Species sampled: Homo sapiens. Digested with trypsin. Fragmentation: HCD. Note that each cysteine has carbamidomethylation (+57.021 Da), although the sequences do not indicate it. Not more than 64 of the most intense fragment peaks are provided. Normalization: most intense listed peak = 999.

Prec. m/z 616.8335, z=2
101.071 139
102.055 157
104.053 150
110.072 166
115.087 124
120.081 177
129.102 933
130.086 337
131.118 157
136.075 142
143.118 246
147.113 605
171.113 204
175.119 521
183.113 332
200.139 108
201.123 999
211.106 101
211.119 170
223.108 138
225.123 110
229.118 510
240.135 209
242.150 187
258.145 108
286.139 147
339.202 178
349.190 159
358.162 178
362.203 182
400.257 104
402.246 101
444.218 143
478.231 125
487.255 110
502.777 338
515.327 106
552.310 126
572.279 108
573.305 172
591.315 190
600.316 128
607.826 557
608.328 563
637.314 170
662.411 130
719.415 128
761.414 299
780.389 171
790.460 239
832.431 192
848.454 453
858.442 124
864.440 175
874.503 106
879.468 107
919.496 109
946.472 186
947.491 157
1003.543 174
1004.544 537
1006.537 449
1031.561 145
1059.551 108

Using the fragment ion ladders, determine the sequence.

Precursor m/z 616.8335, charge 2+, neutral mass 1231.652 Da.

y ladder (C-terminus first), start = water + proton (19.018):
y1 147.113: +128.095 = K
y3 349.190: +202.077 = a gap, perhaps A + M, or D + S, or T + T
y4 478.231: +129.041 = E
y5 591.315: +113.084 = L/I
y6 719.415: +128.100 = K
y7 848.454: +129.039 = E
y 1004.544: +156.090 = a gap, perhaps R, or G + V
Going from the last y ion to the whole peptide (MH+): 228.12 = a gap, perhaps D + L/I, or E + V

b series, reading in from the N-terminus, initial value a proton (1.007):
b2 229.118: +228.111 = a gap, perhaps D + L/I, or E + V, or M + P
b3 286.139: +57.021 = G

The complement of y 848.454 lies 99.07 from b 286.139: V

Together the steps give (228.111 Da)GVEKLE(202.077 Da)K, with each open stretch written as its mass. Leu and Ile weigh the same, so both are written L.

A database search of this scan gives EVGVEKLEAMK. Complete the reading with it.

228.111 Da is EV, whose residues add up to 228.111.
202.077 Da is AM, whose residues add up to 202.078.
The whole peptide comes to 1231.648 Da, against 1231.652 measured.

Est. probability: 90%
Peak identities: a1 = 102.055, imm M = 104.053, y1-H2O = 129.102, y1-NH3 = 130.086, y1 = 147.113, a2 = 201.123, b2-H2O = 211.106, b2 = 229.118, a3 = 258.145, b3 = 286.139, y3 = 349.190, y4 = 478.231, y9 2+ = 502.777, y10 2+ = 552.310, y5-H2O = 573.305, y5 = 591.315, p-H2O 2+ = 607.826, p-H2O 2+ iso1 = 608.328, y6 = 719.415, y7 = 848.454, y9 = 1004.544